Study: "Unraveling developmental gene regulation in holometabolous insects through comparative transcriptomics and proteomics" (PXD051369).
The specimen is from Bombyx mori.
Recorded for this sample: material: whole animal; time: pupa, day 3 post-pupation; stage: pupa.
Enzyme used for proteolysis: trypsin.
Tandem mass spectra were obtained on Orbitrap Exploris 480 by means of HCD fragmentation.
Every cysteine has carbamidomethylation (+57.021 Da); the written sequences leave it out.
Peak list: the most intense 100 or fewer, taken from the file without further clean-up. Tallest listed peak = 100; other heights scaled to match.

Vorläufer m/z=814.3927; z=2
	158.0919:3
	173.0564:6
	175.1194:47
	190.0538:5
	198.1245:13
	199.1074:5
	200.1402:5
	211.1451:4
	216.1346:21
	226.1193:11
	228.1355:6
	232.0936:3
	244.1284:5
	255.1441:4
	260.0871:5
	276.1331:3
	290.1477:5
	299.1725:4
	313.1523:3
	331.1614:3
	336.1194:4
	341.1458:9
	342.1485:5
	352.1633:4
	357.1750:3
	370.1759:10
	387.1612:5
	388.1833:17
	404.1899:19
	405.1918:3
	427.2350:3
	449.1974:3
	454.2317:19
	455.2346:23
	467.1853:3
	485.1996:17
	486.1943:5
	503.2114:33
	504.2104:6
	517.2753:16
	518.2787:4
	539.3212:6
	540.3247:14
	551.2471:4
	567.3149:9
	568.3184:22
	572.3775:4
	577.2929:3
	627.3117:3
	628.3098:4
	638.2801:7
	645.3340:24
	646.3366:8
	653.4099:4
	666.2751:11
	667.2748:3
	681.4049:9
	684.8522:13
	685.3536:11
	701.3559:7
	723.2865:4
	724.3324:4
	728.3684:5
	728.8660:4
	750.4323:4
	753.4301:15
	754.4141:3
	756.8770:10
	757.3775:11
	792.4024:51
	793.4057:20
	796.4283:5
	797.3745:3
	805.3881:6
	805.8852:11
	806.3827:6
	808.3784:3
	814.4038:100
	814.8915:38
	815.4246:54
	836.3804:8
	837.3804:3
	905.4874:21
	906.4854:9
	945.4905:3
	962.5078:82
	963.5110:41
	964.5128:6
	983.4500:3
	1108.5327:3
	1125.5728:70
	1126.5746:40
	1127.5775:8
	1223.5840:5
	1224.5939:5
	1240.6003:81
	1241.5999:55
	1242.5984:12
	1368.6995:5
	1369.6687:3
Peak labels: 158.0919 = y1-NH3, 173.0564 = b2, 175.1194 = y1, 198.1245 = internal-SK-H2O, 200.1402 = internal-IN-CO, 216.1346 = internal-SK, 228.1355 = internal-IN, 232.0936 = a3, 244.1284 = internal-KD, 260.0871 = b3, 276.1331 = internal-FQ, 290.1477 = y2, 313.1523 = internal-SKD-H2O, 331.1614 = internal-SKD, 336.1194 = internal-DYG, 370.1759 = b4-H2O, 387.1612 = y3-NH3, 388.1833 = b4, 404.1899 = y3, 405.1918 = y3 M+1, 485.1996 = b5-H2O, 503.2114 = b5, 504.2104 = b5 M+1, 517.2753 = y4, 518.2787 = y4 M+1, 628.3098 = y5-NH3, 638.2801 = a6, 645.3340 = y5, 646.3366 = y5 M+1, 666.2751 = b6, 667.2748 = b6 M+1, 684.8522 = y11 2+, 685.3536 = y11 2+ M+1, 728.3684 = y12 2+, 728.8660 = y12 2+ M+1, 756.8770 = y13 2+, 757.3775 = y13 2+ M+1, 792.4024 = y6, 793.4057 = y6 M+1, 805.3881 = prec-H2O 2+, 805.8852 = prec-NH3 2+, 806.3827 = prec-NH3 2+ M+1, 836.3804 = b8, 837.3804 = b8 M+1, 905.4874 = y7, 906.4854 = y7 M+1, 945.4905 = y8-NH3, 962.5078 = y8, 963.5110 = y8 M+1, 964.5128 = y8 M+2, 983.4500 = b9, 1125.5728 = y9, 1126.5746 = y9 M+1, 1127.5775 = y9 M+2, 1223.5840 = y10-NH3, 1224.5939 = b11, 1240.6003 = y10, 1241.5999 = y10 M+1, 1242.5984 = y10 M+2, 1368.6995 = y11
Best hit: N[+0.9840]GSKDYGLFQINDR
Estimated probability: 99%
Precursor mass error: +4.3 ppm
Cleavages seen: 13 of 13
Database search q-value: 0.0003
Protein's organism: Bombyx mori